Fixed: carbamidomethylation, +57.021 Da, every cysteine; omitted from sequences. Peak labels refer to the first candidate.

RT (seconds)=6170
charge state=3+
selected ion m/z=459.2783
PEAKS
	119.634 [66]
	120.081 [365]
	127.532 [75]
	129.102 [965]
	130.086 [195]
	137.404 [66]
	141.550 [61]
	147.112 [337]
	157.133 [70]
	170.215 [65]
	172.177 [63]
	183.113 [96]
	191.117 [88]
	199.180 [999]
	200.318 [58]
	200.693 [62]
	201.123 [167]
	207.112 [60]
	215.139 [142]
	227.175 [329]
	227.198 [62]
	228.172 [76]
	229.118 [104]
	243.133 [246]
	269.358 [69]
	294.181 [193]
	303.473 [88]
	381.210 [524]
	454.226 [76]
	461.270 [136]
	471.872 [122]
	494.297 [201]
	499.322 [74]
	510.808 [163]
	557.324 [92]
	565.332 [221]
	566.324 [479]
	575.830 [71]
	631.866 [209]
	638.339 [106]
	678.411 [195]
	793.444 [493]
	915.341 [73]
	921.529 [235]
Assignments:
147.112 y1
294.181 y2
381.210 y3
494.297 y4
565.332 y5
678.411 y6
793.444 y7
921.529 y8
461.270 y8^2
510.808 y9^2
631.866 y11^2
227.175 b2
129.102 y1-H2O
130.086 y1-NH3
566.324 y10-H2O^2
199.180 a2
183.113 internal-IS-H2O
201.123 internal-IS
215.139 internal-LE-CO
229.118 internal-EV
243.133 internal-LE
120.081 immonium F
Proposed sequence: LLEVKDLAISFK
Probability correct: 0.99
Molecular formula: C65H110N14O18
Precursor error: +0.6 ppm
Share of listed intensity explained: 81%
Bonds covered: 11 of 11
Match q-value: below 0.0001
Observed mass: 1374.813 Da
Order not shown by the fragments: none

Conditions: Species: Bacillus atrophaeus ATCC 9372. Experimental condition: strain: ATCC 9372; material: spores; extract: SDS-PAGE single band, trypsin digest. The digesting enzyme was trypsin. Acquisition was done on Q Exactive HF.